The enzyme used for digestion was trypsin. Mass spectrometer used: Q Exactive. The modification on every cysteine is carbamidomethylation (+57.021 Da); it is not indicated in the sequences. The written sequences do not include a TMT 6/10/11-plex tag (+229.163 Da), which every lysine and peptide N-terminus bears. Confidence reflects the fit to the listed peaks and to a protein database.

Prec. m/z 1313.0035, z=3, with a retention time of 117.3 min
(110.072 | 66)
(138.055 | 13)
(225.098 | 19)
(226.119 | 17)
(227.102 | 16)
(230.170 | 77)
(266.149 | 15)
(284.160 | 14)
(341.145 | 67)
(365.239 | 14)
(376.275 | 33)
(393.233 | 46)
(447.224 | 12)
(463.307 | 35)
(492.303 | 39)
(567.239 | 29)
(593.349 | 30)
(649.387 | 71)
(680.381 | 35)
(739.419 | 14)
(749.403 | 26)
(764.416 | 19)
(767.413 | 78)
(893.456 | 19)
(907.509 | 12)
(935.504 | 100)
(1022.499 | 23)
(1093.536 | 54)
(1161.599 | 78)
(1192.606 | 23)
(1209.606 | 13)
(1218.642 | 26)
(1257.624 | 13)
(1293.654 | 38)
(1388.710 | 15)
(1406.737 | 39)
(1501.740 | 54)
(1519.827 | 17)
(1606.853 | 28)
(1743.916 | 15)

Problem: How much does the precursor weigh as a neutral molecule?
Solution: Subtract 1.00728 from the m/z and multiply the result by 3: 3935.989 Da.

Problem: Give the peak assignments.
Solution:
mz,ion
376.28,y1 +K
463.31,y2 +S
649.39,y3 +W
764.42,y4 +D
893.46,y5 +E
1022.50,y6 +E
1093.54,y7 +A
1192.61,y8 +V
1293.65,y9 +T
1406.74,y10 +L
1519.83,y11 +I
1606.85,y12 +S
1743.92,y13 +H
1218.64,y19²⁺
1388.71,y22²⁺ +PQD
393.23,b1 +Y
492.30,b2 +V
593.35,b3 +T
680.38,b4 +S
767.41,b5 +S
935.50,b7 +PA
1161.60,b9 +PE
1501.74,b12 +PQD
749.40,b5-H2O
1257.62,b21-NH3²⁺
365.24,a1
739.42,a5
907.51,a7
225.10,internal HS
226.12,internal PQ
227.10,internal PE
266.15,internal PAP
284.16,internal PSV
341.15,internal PQD
447.22,internal PSVY
567.24,internal PEPQD
110.07,immonium H
230.17,cleaved tag

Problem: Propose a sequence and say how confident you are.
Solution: YVTSSPAPEPQDPSVYFVHSILTVAEEDWSK [0.99]

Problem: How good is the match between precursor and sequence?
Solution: Calc. m/z 1313.0031, error +0.3 ppm.

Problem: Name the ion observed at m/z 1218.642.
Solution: What appears at m/z 1218.642 is y19²⁺, namely the last 19 residues (PSVYFVHSILTVAEEDWSK), charge 2+.